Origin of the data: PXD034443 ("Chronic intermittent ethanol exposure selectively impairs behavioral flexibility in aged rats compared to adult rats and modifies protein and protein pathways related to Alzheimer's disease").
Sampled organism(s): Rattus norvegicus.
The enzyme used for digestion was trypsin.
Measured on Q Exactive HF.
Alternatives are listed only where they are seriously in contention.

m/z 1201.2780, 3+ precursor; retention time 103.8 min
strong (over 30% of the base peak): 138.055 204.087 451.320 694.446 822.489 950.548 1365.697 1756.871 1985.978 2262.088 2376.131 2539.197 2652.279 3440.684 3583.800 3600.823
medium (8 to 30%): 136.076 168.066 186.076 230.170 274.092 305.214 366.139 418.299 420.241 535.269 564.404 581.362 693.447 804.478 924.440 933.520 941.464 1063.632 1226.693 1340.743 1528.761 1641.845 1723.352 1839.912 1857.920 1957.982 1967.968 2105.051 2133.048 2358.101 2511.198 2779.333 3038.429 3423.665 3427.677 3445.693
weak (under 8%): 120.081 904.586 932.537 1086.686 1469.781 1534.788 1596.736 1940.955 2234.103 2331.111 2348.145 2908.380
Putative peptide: (tmtpro)-DDSYRPIVDYIDTQFENYLQEELK(tmtpro)
Estimated confidence: 99%
Could also be: none in contention
Modified residues: a TMTpro tag on the N-terminus and a TMTpro tag on K24
Chemical formula: C150[13C]14H247N33[15N]4O53
Monoisotopic mass: 3600.8121 Da
Explained intensity: 65%
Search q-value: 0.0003
Species: Rattus norvegicus
Annotation:
ion	m/z
imm F	120.08
imm Y	136.08
whole tag	305.21
b1	420.24
y1	451.32
b2	535.27
y2	564.40
y3	693.45
y4-H2O	804.48
y4	822.49
b5-NH3	924.44
y5-H2O	932.54
y5-NH3	933.52
b5	941.46
y5	950.55
y6	1063.63
y7	1226.69
y8	1340.74
b9	1365.70
y9	1469.78
b10	1528.76
b11	1641.85
b12	1756.87
b13-H2O	1839.91
b13	1857.92
a14	1957.98
b14-H2O	1967.97
b14	1985.98
a15	2105.05
b15	2133.05
a16	2234.10
b16	2262.09
a17	2348.15
b17-H2O	2358.10
b17	2376.13
a18	2511.20
b18	2539.20
b19	2652.28
b22	3038.43